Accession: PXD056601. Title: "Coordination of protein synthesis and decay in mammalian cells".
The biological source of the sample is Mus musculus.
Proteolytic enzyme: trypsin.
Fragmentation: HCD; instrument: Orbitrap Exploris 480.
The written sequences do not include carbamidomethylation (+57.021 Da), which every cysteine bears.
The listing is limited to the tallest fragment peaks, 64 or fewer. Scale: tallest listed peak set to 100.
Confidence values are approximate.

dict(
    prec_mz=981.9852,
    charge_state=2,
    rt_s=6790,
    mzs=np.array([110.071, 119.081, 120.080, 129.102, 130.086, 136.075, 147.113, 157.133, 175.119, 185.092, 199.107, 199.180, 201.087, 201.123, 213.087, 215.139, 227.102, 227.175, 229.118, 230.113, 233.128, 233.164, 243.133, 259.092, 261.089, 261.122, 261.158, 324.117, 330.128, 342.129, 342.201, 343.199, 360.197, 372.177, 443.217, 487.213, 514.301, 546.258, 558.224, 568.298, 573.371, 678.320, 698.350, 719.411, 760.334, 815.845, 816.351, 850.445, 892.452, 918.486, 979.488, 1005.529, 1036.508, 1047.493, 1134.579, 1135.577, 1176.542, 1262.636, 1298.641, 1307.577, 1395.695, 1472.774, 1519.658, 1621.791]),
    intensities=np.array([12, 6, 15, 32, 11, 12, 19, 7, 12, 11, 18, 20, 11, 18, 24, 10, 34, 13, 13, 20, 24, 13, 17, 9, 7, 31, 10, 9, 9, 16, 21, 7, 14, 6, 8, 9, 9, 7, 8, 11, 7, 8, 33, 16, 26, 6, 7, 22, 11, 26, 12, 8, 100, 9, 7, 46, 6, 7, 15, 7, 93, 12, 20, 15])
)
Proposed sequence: LLDPEPYVGEMSTATLAR, probability 90%
Modified residues: none
Mass error: -10.7 ppm
Share of listed intensity explained: 62%
Protein match: Cullin-associated NEDD8-dissociated protein 2 (Cand2, Q6ZQ73)
Position in protein: 559-576
Organism: Mus musculus
Neutral mass: 1961.956 Da
Stretches of unproven order: P4-E5, S12-A17
Peak labels: y1 175.119 | y7 719.411 | y8 850.445 | y9 979.488 | y10 1036.508 | y11 1135.577 | y12 1298.641 | y13 1395.695 | y13²⁺ 698.350 | y15 1621.791 | b2 227.175 | b3 342.201 | b5 568.298 | y5-NH3 514.301 | a2 199.180 | int(DP-CO) 185.092 | int(PE-CO) 199.107 | int(LD-CO) 201.123 | int(DP) 213.087 | int(TL) 215.139 | int(PE) 227.102 | int(LD) 229.118 | int(PY-CO) 233.128 | int(EM) 261.089 | int(PY) 261.122 | int(DPE-H2O) 324.117 | int(DPE) 342.129 | int(PYVGE) 546.258 | imm Y 136.075